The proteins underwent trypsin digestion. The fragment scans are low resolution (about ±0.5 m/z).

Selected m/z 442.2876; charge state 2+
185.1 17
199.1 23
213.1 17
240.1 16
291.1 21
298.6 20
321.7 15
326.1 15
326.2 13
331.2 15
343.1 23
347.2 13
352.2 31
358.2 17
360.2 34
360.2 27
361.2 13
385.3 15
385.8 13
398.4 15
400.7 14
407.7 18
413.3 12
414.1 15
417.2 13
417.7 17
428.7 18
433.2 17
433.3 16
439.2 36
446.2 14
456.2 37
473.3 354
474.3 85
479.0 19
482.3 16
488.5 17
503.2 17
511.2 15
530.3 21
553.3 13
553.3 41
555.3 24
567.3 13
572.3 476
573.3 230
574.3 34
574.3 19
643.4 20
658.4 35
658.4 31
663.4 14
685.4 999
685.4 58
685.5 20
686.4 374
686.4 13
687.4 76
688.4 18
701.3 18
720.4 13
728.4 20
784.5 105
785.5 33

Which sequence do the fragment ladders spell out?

Neutral mass 882.561 Da (precursor m/z 442.2876, 2+).

y series from the C-terminal end, starting value H2O + H+ (19.018):
y? 360.2: +341.2 = an unread stretch
y? 473.3: +113.1 = L/I
y? 572.3: +99.0 = V
y? 685.4: +113.1 = L/I
y? 784.5: +99.1 = V
From the last y ion to the intact peptide (MH+): 99.1 = V

These singly charged ions give only part of the sequence: VVLVL<341.2>. L stands for leucine or isoleucine, which have the same mass.

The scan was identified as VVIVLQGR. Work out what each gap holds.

QGR weighs 341.181, for the gap of 341.2.
The peptide's calculated mass is 882.565 Da.

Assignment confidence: 98%
What each peak is:
  360.2 y3+
  473.3 y4+
  572.3 y5+
  685.4 y6+
  784.5 y7+
  199.1 b2+
  456.2 y4-NH3+
  555.3 y5-NH3+
  474.3 y4+ 13C
  573.3 y5+ 13C
  785.5 y7+ 13C